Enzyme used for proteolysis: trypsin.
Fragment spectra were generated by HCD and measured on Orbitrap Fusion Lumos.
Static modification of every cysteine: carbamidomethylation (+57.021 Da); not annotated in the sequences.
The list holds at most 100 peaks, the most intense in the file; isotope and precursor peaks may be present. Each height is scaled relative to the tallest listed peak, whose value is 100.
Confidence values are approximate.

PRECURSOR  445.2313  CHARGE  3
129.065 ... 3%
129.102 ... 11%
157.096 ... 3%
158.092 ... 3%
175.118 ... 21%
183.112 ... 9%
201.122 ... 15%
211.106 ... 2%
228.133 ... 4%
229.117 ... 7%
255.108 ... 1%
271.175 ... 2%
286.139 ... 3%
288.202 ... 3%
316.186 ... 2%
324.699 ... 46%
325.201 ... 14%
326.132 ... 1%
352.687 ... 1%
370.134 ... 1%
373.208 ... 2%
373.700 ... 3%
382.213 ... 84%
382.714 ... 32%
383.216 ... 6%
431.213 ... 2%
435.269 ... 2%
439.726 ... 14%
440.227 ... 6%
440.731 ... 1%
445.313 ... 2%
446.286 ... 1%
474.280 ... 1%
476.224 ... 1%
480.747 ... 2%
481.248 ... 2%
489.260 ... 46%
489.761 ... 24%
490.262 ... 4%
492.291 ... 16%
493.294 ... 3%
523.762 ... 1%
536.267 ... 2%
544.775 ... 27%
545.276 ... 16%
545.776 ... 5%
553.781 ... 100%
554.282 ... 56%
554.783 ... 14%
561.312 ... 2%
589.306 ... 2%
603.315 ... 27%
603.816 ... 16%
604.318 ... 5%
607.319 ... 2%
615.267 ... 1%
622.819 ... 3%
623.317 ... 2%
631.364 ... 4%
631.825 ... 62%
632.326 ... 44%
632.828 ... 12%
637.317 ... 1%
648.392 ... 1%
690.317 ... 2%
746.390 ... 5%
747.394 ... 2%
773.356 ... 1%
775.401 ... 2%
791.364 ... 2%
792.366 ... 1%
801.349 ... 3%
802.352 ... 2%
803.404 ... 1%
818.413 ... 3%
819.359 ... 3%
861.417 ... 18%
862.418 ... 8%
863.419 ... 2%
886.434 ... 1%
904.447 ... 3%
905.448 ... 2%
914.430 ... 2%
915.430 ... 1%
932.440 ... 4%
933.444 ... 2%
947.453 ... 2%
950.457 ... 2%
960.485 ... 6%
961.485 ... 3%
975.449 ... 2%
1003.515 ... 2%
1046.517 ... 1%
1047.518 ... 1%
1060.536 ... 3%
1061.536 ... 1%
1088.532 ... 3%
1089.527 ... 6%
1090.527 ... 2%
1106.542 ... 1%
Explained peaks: 553.781 [y9++], 382.213 [y6++], 631.825 [y11++], 554.282 [y9++ isotope], 324.699 [y5++], 489.260 [y8++], 632.326 [y11++ isotope], 382.714 [y6++ isotope], 603.315 [y10++], 544.775 [y9-H2O++], 489.761 [y8++ isotope], 175.118 [y1], 861.417 [y7-NH3], 603.816 [y10++ isotope], 545.276 [y9-H2O++ isotope], 492.291 [y4], 201.122 [int. VE-CO], 554.783 [y9++ 2nd isotope], 439.726 [y7++], 325.201 [y5++ isotope], 632.828 [y11++ 2nd isotope], 129.102 [int. GV-CO], 862.418 [y7-NH3 isotope], 229.117 [int. VE], 1089.527 [y9-NH3], 383.216 [y6++ 2nd isotope], 440.227 [y7++ isotope], 960.485 [y8-NH3], 746.390 [y6-NH3], 545.776 [y9-H2O++ 2nd isotope], 604.318 [y10++ 2nd isotope], 631.364 [y5-NH3], 228.133 [b3], 490.262 [y8++ 2nd isotope], 286.139 [int. GVE], 157.096 [int. GV], 158.092 [y1-NH3], 622.819 [y11-H2O++], 373.700 [y6-NH3++], 129.065 [b2], 288.202 [y2], 961.485 [y8-NH3 isotope], 493.294 [y4 isotope], 747.394 [y6-NH3 isotope], 1090.527 [y9-NH3 isotope], 623.317 [y11-H2O++ isotope], 316.186 [y5-NH3++], 435.269 [y3], 863.419 [y7-NH3 2nd isotope], 480.747 [y8-NH3++], 211.106 [int. VE-H2O], 271.175 [y2-NH3], 373.208 [y6-H2O++], 431.213 [y7-NH3++], 481.248 [y8-NH3++ isotope], 476.224 [int. DRGF], 474.280 [y4-H2O], 440.731 [y7++ 2nd isotope], 648.392 [y5]
Top hit: AGVEVDDRGFIR
How sure: high
PTMs: none
Chemical formula: C57H92N18O19
Precursor error: -4.9 ppm
Matched intensity: 91%
Cleavages seen: 11 of 11
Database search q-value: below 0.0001